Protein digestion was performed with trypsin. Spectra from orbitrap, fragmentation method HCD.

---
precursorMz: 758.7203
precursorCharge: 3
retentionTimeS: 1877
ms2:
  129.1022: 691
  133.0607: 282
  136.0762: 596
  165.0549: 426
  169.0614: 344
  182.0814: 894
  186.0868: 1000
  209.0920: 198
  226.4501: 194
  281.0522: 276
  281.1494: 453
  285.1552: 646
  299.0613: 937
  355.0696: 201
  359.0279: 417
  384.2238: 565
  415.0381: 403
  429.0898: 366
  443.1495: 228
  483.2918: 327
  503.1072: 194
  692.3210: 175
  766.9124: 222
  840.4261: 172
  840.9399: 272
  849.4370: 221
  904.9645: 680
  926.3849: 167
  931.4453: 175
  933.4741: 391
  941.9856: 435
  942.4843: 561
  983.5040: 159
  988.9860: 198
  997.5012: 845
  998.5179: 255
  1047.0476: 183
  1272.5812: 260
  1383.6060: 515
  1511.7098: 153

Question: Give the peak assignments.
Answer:
y1 +Y: 182.0814
y2 +V: 281.1494
b2 +GQ: 186.0868
b3 +V: 285.1552
b4 +V: 384.2238
b5 +V: 483.2918
b15^2: 766.9124
b17^2 +FE: 904.9645
b18^2 +G: 933.4741
b19^2 +Q: 997.5012
b20^2 +V: 1047.0476
b2-NH3: 169.0614
b19-NH3^2: 988.9860
immonium Y: 136.0762

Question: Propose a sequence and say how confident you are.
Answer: GQVVVKPGTTTPHTEFEGQVY
Probability correct: 99%
Other candidates: none found

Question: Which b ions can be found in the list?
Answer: b2, b3, b4, b5, b15, b17, b18, b19 and b20.